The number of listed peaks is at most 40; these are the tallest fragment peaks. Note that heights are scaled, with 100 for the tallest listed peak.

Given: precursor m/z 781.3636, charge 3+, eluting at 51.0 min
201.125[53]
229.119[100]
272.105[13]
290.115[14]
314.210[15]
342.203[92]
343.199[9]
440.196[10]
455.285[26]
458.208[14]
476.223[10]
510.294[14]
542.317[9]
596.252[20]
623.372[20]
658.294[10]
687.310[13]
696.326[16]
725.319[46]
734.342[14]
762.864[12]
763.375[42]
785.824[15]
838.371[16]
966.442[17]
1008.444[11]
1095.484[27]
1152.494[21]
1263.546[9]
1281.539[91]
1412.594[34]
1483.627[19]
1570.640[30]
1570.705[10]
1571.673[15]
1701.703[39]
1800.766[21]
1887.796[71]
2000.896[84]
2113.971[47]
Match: DLILSVMSAMGEEQIC(gsh)AVK
ID confidence: 0.85
Also possible: none in contention
PTMs: glutathionylation on C16
Theoretical neutral mass: 2341.0674 Da
Precursor mass error: +0.7 ppm
Share of listed intensity explained: 75%
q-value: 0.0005
Residues whose order the peaks leave open: D1-L2, G11-E12, I15-K19
Interpreted peaks: 838.371 is y(5) | 966.442 is y(6) | 1095.484 is y(7) | 1281.539 is y(9) | 1412.594 is y(10) | 1483.627 is y(11) | 1570.640 is y(12) | 785.824 is y(12)++ | 1701.703 is y(13) | 1800.766 is y(14) | 1887.796 is y(15) | 2000.896 is y(16) | 2113.971 is y(17) | 229.119 is b(2) | 342.203 is b(3) | 455.285 is b(4) | 542.317 is b(5) | 1263.546 is y(9)-H2O | 623.372 is b(6)-H2O | 201.125 is a(2) | 314.210 is a(3) | 272.105 is internal MSA-H2O | 290.115 is internal MSA

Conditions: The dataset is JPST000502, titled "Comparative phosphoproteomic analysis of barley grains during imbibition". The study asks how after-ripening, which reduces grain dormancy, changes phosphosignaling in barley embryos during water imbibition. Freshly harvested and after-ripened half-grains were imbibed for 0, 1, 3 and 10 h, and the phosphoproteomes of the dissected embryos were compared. Sample conditions: organism: Hordeum vulgare; strain: Golden Promise; material: embryo; extract: phosphopeptide enrichment (HAMMOC, titania). Protease: trypsin. Measured on TripleTOF 5600.